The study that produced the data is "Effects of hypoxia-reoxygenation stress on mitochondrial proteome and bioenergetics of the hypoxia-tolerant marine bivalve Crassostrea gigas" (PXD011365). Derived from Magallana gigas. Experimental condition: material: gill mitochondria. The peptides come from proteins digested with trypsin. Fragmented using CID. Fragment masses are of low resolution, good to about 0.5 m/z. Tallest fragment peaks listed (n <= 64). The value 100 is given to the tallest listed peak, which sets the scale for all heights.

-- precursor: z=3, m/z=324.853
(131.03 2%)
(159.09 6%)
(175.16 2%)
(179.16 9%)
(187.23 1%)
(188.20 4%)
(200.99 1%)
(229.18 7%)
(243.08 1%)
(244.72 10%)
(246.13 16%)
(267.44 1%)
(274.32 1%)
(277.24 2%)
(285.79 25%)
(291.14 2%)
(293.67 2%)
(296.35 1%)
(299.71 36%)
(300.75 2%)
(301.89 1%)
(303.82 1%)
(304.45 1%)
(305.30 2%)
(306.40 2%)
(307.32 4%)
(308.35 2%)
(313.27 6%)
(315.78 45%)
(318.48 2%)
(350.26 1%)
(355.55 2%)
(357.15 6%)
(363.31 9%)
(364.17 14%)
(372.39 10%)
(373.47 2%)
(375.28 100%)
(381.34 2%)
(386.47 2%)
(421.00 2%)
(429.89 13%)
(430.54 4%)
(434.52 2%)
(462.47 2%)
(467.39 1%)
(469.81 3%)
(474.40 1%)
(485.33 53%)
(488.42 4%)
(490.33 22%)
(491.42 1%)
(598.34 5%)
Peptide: NKEILEAR
Estimated probability: 0.50
Close rivals: NKEIIEAR 0.50
Neutral mass: 971.537 Da
Fragment ions for the leading candidate:
- 175.16: y(1)
- 229.18: y(2)-NH3
- 244.72: y(4)^2
- 246.13: y(2)
- 299.71: b(5)^2
- 364.17: b(6)^2
- 372.39: b(3)
- 373.47: b(3) 13C
- 375.28: y(3)
- 429.89: y(7)^2
- 485.33: b(4)
- 488.42: y(4)
- 598.34: b(5)